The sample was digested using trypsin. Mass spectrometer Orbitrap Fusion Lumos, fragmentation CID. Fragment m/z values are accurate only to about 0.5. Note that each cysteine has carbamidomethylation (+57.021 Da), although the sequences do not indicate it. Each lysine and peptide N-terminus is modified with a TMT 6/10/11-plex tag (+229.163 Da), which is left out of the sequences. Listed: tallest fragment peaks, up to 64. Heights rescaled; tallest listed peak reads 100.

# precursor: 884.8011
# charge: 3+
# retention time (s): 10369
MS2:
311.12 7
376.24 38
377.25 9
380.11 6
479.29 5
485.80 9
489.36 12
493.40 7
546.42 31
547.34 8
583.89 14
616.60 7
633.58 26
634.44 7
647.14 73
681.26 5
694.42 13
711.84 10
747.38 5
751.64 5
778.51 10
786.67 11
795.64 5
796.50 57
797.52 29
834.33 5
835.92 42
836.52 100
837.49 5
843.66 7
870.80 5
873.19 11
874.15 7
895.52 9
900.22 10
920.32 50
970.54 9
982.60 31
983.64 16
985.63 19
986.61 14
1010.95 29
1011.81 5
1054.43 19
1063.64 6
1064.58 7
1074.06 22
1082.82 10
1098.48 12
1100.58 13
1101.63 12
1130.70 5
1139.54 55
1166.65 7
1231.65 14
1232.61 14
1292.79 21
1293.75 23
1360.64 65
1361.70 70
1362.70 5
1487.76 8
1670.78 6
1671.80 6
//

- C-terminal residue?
  It is lysine (K).

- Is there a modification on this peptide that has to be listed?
  Negative.

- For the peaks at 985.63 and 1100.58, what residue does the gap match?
  The gap amounts to 114.95; the matching residue is aspartate (D) at residue mass 115.03.

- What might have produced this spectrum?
  IVEEADVDMEPNVSVYSGLK, firm

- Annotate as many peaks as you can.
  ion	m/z
y1	376.24
y1 13C	377.25
y2	489.36
b7 2+	493.40
y3	546.42
y3 13C	547.34
y4	633.58
y4 13C	634.44
y10 2+	647.14
y11 2+	711.84
y5-H2O	778.51
b12 2+	786.67
y5	796.50
y5 13C	797.52
y13 2+	834.33
b13 2+	835.92
y6	895.52
b15-H2O 2+	920.32
y7	982.60
y7 13C	983.64
b7	985.63
b7 13C	986.61
b16 2+	1010.95
b17 2+	1054.43
y8-H2O	1063.64
y8-NH3	1064.58
b18 2+	1082.82
b8	1100.58
b8 13C	1101.63
b19 2+	1139.54
b9	1231.65
y10	1292.79
b10	1360.64
b10 13C	1361.70
b13	1670.78
b13 13C	1671.80

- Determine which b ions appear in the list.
  b7, b8, b9, b10, b12, b13, b16, b17, b18 and b19.